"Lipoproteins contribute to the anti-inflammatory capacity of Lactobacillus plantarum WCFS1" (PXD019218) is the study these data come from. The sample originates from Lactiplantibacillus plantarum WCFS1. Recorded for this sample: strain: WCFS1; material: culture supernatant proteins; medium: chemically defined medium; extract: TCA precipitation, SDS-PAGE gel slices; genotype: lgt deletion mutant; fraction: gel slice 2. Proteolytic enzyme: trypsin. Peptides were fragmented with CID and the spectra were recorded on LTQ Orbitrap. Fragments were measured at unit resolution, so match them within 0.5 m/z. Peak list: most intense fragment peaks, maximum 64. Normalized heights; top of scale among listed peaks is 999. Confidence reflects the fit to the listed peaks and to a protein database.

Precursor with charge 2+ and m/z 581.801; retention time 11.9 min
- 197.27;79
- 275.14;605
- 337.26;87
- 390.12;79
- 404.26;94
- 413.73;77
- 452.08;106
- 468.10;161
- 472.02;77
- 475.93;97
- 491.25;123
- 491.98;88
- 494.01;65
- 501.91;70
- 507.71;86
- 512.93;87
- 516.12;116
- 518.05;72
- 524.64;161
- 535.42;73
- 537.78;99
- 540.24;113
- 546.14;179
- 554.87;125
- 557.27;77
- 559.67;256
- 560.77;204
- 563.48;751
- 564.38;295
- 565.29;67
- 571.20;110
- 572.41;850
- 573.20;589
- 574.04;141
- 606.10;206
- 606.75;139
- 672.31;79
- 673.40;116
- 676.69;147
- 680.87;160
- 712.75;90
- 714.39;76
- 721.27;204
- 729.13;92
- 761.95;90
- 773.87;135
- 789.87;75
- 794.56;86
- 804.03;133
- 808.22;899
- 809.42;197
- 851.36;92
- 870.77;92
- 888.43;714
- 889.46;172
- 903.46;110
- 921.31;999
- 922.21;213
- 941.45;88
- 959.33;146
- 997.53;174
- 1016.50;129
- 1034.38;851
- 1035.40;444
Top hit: KLLSDDTDAGK
Assignment confidence: confident, 99%
Mods: none
Monoisotopic mass: 1161.5877 Da
Share of listed intensity explained: 53%
Source protein: Oligopeptide ABC transporter, substrate binding protein (oppA, F9UN51)
Location: 392-402
Organism: Lactiplantibacillus plantarum
Observed mass: 1161.587 Da
Termini: one end was not made by the enzyme
Residues the ladder does not order: none
Marked peaks:
- 197.27;79 ?
- 275.14;605 y3
- 337.26;87 b3-H2O
- 390.12;79 y4
- 404.26;94 ?
- 413.73;77 ?
- 452.08;106 ?
- 468.10;161 ?
- 472.02;77 ?
- 475.93;97 ?
- 491.25;123 y5
- 491.98;88 ?
- 494.01;65 ?
- 501.91;70 ?
- 507.71;86 ?
- 512.93;87 ?
- 516.12;116 ?
- 518.05;72 y10^2+
- 524.64;161 ?
- 535.42;73 ?
- 537.78;99 ?
- 540.24;113 b5-NH3
- 546.14;179 ?
- 554.87;125 ?
- 557.27;77 b5
- 559.67;256 ?
- 560.77;204 ?
- 563.48;751 ?
- 564.38;295 ?
- 565.29;67 ?
- 571.20;110 ?
- 572.41;850 parent-H2O^2+
- 573.20;589 ?
- 574.04;141 ?
- 606.10;206 y6
- 606.75;139 ?
- 672.31;79 b6
- 673.40;116 ?
- 676.69;147 ?
- 680.87;160 ?
- 712.75;90 ?
- 714.39;76 ?
- 721.27;204 y7
- 729.13;92 ?
- 761.95;90 ?
- 773.87;135 ?
- 789.87;75 ?
- 794.56;86 ?
- 804.03;133 ?
- 808.22;899 y8
- 809.42;197 ?
- 851.36;92 ?
- 870.77;92 ?
- 888.43;714 b8
- 889.46;172 b8 13C
- 903.46;110 ?
- 921.31;999 y9
- 922.21;213 y9 13C
- 941.45;88 b9-H2O
- 959.33;146 b9
- 997.53;174 ?
- 1016.50;129 b10
- 1034.38;851 y10
- 1035.40;444 y10 13C